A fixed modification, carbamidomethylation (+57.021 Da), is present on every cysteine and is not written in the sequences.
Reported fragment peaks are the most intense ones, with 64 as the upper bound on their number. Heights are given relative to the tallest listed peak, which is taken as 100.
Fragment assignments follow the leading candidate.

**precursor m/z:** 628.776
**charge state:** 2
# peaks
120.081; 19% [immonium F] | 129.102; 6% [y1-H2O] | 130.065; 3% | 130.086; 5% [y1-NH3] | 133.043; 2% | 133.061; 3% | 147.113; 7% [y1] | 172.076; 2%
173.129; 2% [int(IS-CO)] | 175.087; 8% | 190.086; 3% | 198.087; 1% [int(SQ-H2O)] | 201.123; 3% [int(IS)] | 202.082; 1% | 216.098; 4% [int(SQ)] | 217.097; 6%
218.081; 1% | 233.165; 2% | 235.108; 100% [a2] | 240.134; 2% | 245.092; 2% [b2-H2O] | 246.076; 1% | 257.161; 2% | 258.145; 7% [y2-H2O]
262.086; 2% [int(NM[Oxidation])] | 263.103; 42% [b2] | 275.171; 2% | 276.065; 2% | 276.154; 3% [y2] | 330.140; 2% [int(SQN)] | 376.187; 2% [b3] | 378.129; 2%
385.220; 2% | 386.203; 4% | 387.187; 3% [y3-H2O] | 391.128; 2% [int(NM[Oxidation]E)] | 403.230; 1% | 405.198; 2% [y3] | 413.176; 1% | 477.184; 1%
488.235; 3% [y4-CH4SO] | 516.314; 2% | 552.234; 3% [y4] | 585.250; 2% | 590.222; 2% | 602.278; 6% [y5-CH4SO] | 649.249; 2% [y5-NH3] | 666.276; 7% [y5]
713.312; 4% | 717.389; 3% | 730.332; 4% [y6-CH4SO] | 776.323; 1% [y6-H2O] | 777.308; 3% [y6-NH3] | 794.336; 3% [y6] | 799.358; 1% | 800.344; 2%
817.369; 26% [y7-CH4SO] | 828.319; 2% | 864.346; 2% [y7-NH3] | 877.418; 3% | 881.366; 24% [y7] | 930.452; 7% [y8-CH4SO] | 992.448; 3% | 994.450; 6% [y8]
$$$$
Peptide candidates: {"DFISQNM[Oxidation]EEK": "near certain, 99%"}
Elemental formula: C52H81N13O21S
Theoretical neutral mass: 1255.5391 Da
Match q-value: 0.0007
Precursor neutral mass: 1255.537 Da
Order not fixed by the main ion series: D1-F2

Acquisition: The study's record names Spodoptera frugiperda and Trichoplusia ni. Sample conditions: strain: Sf21; material: cells; extract: tryptic peptides, high pH reversed-phase prefractionated; method: MaxQuant Andromeda peak list, HCD FTMS. Digested with trypsin. Where isotope peaks gave a fragment's charge, it was converted to its singly charged m/z.